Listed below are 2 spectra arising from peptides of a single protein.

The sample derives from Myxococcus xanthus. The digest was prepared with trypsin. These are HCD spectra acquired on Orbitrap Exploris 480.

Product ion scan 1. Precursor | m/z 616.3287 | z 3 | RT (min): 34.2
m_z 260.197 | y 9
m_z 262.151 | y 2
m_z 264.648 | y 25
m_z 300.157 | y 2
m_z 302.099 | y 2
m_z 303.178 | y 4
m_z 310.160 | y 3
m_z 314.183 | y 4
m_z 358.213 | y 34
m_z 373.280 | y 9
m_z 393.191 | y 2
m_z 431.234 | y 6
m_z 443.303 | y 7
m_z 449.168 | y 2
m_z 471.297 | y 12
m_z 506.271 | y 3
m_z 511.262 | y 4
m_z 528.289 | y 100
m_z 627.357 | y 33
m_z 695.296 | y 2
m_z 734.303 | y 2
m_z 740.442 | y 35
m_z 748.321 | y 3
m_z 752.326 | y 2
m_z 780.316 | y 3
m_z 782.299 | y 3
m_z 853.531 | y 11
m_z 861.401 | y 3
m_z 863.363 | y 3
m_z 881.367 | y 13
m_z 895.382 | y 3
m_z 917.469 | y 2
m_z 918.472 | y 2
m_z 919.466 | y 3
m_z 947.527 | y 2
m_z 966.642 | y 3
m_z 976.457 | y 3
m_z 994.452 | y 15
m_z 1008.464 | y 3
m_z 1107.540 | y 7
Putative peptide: VFFDADGELLIVPQAGR
Confidence: near certain
Fragment ions: 303.178: y(3), 431.234: y(4), 528.289: y(5), 264.648: y(5)²⁺, 627.357: y(6), 314.183: y(6)²⁺, 740.442: y(7), 853.531: y(8), 695.296: b(6), 752.326: b(7), 881.367: b(8), 994.452: b(9), 1107.540: b(10), 511.262: y(5)-NH3, 863.363: b(8)-H2O, 300.157: int. GEL, 302.099: int. DAD, 449.168: int. FDAD

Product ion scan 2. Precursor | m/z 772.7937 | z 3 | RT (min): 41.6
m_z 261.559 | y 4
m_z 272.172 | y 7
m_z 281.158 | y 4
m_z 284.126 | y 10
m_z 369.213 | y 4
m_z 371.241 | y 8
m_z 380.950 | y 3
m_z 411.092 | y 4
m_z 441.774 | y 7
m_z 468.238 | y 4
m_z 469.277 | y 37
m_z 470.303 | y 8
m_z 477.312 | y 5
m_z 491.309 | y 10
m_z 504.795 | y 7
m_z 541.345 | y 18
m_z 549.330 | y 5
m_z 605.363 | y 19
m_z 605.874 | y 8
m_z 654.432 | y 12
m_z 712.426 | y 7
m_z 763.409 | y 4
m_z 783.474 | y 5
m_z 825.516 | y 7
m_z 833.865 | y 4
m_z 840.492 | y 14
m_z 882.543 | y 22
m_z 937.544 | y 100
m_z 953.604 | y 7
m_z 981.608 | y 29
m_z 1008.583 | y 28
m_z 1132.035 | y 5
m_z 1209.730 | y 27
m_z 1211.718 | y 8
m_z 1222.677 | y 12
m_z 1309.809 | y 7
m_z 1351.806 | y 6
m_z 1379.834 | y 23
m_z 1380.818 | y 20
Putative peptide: LRLVTELGVLDVAPGEIAVVPR
Confidence: near certain
Fragment ions: 272.172: y(2), 371.241: y(3), 470.303: y(4), 541.345: y(5), 654.432: y(6), 783.474: y(7), 840.492: y(8), 937.544: y(9), 469.277: y(9)²⁺, 1008.583: y(10), 504.795: y(10)²⁺, 1222.677: y(12), 712.426: b(6), 825.516: b(7), 882.543: b(8), 441.774: b(8)²⁺, 981.608: b(9), 491.309: b(9)²⁺, 1209.730: b(11), 605.363: b(11)²⁺, 1379.834: b(13), 284.126: int. PGE

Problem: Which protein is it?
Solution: Homogentisate 1,2-dioxygenase (hmgA, Q1D8L9).

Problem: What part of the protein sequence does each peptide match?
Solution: VFFDADGELLIVPQAGR (150-166), LRLVTELGVLDVAPGEIAVVPR (167-188).

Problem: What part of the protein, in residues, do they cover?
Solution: Together they cover 39 out of 437 residues (9%).